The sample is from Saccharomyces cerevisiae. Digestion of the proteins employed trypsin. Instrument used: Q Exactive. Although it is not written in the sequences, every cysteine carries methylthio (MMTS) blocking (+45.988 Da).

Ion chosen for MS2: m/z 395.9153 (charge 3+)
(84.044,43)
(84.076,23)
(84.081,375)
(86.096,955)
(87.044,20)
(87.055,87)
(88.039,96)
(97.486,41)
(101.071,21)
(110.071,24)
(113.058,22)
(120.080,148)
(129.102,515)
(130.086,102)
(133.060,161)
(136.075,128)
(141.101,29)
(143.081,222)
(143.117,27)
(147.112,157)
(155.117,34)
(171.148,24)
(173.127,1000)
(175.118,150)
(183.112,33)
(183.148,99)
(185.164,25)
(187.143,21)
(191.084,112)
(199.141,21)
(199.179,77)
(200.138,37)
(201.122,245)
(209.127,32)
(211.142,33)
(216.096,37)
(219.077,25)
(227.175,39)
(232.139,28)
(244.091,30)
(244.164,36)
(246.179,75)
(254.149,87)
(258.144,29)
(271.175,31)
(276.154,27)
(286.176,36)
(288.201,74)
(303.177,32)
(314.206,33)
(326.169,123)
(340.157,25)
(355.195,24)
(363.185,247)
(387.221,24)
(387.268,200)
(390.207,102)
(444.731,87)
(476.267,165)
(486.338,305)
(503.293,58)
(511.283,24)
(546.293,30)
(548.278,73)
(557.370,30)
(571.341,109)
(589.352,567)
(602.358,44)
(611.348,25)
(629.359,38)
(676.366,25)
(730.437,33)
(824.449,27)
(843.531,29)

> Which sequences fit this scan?
KTLANTAVVIR [0.99]

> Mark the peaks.
175.118 y1 | 288.201 y2 | 387.268 y3 | 486.338 y4 | 557.370 y5 | 629.359 b6 | 271.175 y2-NH3 | 511.283 b5-NH3 | 611.348 b6-H2O | 286.176 internal TLA | 84.081 imm(K-NH3) | 86.096 imm(L/I) | 87.055 imm(N)

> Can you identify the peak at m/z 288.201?
You are looking at y2 at m/z 288.201, which corresponds to the last 2 residues (IR), charge 1+.

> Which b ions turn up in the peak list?
b6.

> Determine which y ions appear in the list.
y1, y2, y3, y4 and y5.